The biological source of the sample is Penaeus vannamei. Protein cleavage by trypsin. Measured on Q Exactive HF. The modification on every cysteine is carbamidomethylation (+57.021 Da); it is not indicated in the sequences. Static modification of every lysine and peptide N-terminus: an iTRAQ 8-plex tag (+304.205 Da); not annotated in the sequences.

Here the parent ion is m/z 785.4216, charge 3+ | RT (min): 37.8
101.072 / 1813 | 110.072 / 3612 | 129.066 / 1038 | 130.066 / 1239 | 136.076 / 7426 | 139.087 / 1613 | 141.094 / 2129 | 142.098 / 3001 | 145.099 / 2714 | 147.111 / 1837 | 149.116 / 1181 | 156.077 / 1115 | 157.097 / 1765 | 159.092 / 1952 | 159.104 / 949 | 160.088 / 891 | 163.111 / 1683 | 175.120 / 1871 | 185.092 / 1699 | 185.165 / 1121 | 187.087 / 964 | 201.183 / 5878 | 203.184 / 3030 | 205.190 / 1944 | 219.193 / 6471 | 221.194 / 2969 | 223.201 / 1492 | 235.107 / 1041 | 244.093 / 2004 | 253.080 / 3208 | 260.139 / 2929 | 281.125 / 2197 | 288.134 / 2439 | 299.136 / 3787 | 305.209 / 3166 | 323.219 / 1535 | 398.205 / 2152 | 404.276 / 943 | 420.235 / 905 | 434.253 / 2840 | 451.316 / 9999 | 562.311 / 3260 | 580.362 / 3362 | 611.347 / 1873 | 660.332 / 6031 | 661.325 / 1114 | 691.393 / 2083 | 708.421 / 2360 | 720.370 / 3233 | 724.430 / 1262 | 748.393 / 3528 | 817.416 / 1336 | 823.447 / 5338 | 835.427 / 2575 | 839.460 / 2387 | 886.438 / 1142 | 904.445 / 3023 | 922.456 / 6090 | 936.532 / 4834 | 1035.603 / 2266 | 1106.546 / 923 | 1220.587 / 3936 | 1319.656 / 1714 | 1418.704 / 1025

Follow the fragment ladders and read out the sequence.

Precursor m/z 785.4216 at 3+ works out to 2353.243 Da neutral mass.

y ions in order from the C-terminus, measured from water plus a proton (19.018):
y1 451.316: +432.298 = K(+304.21)
y2 580.362: +129.046 = E
y3 708.421: +128.059 = Q
y4 823.447: +115.026 = D
y5 936.532: +113.085 = L/I
y6 1035.603: +99.071 = V
From the last y ion up to MH+: 1318.65 = residues left unassigned

b ions in order from the N-terminus, measured from a proton (1.007):
b1 434.253: +433.246 = E with the terminal +304.21
b2 562.311: +128.058 = Q
b3 748.393: +186.082 = W
b4 835.427: +87.034 = S
b5 922.456: +87.029 = S
b7 1106.546: +184.090 = a mass that would fit P + S
b8 1220.587: +114.041 = N
b9 1319.656: +99.069 = V

That gives EQWSS[184.090]NVVLDQEK; these steps do not settle the rest. Mass does not tell L from I, so L stands for either.

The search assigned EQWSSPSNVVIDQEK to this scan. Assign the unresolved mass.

PS weighs 184.085, for the gap of 184.090.
The peptide's calculated mass is 2353.238 Da.

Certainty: 0.99
Peak assignments: 451.316 [y1], 580.362 [y2], 708.421 [y3], 823.447 [y4], 936.532 [y5], 1035.603 [y6], 434.253 [b1], 562.311 [b2], 748.393 [b3], 835.427 [b4], 922.456 [b5], 1106.546 [b7], 1220.587 [b8], 1319.656 [b9], 691.393 [y3-17], 817.416 [b4-18], 904.445 [b5-18], 281.125 [int. PSN-18], 299.136 [int. PSN], 398.205 [int. PSNV], 101.072 [imm. Q], 159.092 [imm. W]